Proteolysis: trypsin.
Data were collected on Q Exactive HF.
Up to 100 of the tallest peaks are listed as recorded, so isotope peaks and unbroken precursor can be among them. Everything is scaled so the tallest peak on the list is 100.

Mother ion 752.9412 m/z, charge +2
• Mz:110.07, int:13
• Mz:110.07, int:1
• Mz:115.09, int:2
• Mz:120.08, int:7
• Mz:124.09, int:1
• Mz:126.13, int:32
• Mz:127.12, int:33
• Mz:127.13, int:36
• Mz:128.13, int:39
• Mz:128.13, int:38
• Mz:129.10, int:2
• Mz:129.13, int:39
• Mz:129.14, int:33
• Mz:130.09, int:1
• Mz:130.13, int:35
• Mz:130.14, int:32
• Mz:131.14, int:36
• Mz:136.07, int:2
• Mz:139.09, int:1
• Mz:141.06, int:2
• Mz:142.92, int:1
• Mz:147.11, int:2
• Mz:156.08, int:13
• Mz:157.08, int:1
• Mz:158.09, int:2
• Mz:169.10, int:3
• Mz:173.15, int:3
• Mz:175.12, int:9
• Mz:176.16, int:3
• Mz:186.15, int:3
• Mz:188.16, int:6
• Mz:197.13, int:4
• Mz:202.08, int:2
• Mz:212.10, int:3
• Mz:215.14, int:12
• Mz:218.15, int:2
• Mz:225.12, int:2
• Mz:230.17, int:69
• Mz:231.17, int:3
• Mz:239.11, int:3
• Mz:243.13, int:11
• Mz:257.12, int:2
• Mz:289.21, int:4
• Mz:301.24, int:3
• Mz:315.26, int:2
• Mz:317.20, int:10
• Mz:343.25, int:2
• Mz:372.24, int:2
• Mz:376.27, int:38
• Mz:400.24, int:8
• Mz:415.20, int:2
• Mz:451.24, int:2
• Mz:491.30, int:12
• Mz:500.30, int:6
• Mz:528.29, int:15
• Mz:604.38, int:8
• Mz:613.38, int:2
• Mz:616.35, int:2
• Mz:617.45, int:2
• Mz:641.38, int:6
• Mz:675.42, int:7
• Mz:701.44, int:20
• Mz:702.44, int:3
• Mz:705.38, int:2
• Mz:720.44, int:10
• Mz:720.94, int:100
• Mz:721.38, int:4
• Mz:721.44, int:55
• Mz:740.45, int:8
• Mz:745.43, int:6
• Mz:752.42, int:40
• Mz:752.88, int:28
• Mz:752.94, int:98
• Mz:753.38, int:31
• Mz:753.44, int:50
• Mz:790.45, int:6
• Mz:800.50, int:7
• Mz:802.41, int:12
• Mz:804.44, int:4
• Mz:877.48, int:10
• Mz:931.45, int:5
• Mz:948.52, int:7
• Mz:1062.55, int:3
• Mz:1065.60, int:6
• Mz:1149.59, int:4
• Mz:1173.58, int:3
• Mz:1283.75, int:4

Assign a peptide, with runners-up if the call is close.
[+229.1629]-SM[+15.9949]QIVPLDK[+229.1629] 99%

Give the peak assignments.
p-CH4SO++ (720.94), p++ (752.94), whole tag (230.17), p-CH4SO++ M+1 (721.44), p++ M+1 (753.44), tag reporter (128.13), tag reporter (129.13), y1 (376.27), tag reporter (128.13), tag reporter (127.13), tag reporter (131.14), tag reporter (130.13), tag reporter (129.14), tag reporter (127.12), tag reporter (130.14), tag reporter (126.13), y4 (701.44), b3-CH4SO (528.29), y2 (491.30), b1 (317.20), b5-CH4SO (740.45), b2-CH4SO (400.24), y3 (604.38), y5 (800.50), b8-CH4SO (1065.60), b4-CH4SO (641.38), a1 (289.21), b5 (804.44), y4 M+1 (702.44), whole tag M+1 (231.17), b4 (705.38)

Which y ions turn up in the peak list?
y1, y2, y3, y4 and y5.